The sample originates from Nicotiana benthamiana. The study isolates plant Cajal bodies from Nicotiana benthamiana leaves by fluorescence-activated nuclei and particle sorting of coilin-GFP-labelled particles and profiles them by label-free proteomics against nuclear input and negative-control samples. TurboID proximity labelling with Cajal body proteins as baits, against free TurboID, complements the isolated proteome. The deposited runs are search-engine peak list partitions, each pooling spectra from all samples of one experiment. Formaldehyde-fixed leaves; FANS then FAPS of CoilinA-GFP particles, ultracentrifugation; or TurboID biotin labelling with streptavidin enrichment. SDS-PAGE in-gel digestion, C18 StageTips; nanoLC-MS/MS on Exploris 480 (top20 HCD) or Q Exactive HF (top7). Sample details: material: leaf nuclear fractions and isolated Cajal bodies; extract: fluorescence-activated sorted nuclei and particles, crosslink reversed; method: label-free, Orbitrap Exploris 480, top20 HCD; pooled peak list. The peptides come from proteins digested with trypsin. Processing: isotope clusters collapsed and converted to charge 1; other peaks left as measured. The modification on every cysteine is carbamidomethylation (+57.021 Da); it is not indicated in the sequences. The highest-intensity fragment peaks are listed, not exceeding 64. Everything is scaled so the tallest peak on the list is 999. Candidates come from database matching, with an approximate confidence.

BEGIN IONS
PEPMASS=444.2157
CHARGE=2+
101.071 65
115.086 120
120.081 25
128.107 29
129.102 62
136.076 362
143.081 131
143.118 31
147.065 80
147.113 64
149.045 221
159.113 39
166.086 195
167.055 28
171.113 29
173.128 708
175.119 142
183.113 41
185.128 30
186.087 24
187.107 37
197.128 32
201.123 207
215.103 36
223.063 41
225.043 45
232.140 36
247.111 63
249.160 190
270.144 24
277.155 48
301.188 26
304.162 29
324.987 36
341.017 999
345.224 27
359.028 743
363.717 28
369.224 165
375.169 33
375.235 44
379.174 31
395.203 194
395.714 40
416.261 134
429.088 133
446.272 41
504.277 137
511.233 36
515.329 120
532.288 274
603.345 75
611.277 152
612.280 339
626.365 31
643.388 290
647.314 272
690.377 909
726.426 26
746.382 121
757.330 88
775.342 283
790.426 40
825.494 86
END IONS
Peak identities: 175.119 is y1; 232.140 is y2; 395.203 is y3; 611.277 is y5; 277.155 is b2; 249.160 is a2; 136.076 is imm(Y)
Assignment: IYTDYGR
Confidence in the match: 55%
Not ruled out: LYTDYGR [35%]